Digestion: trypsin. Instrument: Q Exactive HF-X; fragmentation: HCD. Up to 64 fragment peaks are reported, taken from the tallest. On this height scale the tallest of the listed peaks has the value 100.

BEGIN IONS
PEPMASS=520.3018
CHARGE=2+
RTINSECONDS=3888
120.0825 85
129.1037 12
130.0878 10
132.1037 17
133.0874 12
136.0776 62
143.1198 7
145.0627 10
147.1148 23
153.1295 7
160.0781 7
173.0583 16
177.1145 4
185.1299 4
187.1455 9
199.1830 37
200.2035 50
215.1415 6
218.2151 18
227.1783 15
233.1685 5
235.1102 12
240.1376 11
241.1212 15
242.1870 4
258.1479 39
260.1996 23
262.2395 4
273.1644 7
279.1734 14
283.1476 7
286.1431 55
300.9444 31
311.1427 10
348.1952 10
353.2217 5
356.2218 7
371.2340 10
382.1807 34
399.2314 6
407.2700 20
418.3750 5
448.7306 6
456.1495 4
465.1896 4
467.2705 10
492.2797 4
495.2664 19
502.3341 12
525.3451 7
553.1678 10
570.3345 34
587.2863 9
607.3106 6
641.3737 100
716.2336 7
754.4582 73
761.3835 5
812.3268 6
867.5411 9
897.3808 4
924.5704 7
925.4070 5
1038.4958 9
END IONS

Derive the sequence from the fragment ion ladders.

With a charge of 2+, the precursor at m/z 520.3018 amounts to 1038.589 Da as a neutral molecule.

y ladder, read from the C-terminal end, beginning with water plus a proton (19.018):
y1 147.1148: +128.0970 = K
y2 260.1996: +113.0848 = L/I
y3 407.2700: +147.0704 = F
y4 570.3345: +163.0645 = Y
y5 641.3737: +71.0392 = A
y6 754.4582: +113.0845 = L/I
y7 867.5411: +113.0829 = L/I
y8 924.5704: +57.0293 = G
Last y ion to whole peptide (MH+): 115.03 = tentatively D

With a proton (1.007) as the starting point, the b ladder from the N-terminus reads:
b2 173.0583: +172.0510 = tentatively D + G, order unknown
b3 286.1431: +113.0848 = L/I
b4 399.2314: +113.0883 = L/I

These singly charged ions give only part of the sequence: (115.03 Da)GLLAYFLK. L stands for leucine or isoleucine, which have the same mass.

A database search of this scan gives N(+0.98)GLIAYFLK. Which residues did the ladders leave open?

N(+0.98) weighs 115.027, for the gap of 115.03.
Total: 1038.575 Da calculated, 1038.589 Da from the precursor.

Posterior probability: 99%
Peak labels: y5 (641.3737), immonium F (120.0825), y6 (754.4582), immonium Y (136.0776), b3 (286.1431), a3 (258.1479), int LI-CO (199.1830), int AYF (382.1807), y4 (570.3345), y1 (147.1148), y2 (260.1996), y3 (407.2700), int IAYF (495.2664), b2 (173.0583), int LI (227.1783), y1-H2O (129.1037), int AY (235.1102), y1-NH3 (130.0878), int YF (311.1427), a2 (145.0627), int IAY (348.1952), a4 (371.2340), y7 (867.5411), y8 (924.5704), int YF-CO (283.1476), b4 (399.2314), y2-H2O (242.1870), int IA (185.1299)